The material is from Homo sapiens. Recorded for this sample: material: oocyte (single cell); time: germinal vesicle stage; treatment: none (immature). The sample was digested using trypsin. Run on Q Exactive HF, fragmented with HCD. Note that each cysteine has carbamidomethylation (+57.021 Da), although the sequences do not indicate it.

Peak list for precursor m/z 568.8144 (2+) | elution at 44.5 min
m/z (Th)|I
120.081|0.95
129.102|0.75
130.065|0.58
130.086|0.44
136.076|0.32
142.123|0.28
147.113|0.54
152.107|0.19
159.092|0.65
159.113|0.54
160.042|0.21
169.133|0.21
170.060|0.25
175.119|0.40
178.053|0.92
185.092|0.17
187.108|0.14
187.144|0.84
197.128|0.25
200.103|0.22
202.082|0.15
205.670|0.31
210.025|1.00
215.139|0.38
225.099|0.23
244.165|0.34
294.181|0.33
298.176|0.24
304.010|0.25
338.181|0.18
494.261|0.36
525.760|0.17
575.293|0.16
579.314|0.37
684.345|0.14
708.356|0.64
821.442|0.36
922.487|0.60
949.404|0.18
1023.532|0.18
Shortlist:
  LTTLEGDIFK	99%
PTMs: none; Calculated mass: 1135.6125 Da; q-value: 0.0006; Source protein: Leucine-rich repeat neuronal protein 4 (LRRN4, Q8WUT4); Position in protein: 241-250; Measured neutral mass: 1135.614 Da
Marked peaks:
- y1, 147.113
- y2, 294.181
- y5, 579.314
- y6, 708.356
- y7, 821.442
- y8, 922.487
- y9, 1023.532
- b2, 215.139
- y1-H2O, 129.102
- y1-NH3, 130.086
- b2-H2O, 197.128
- b3-H2O, 298.176
- a2, 187.144
- Imm-F, 120.081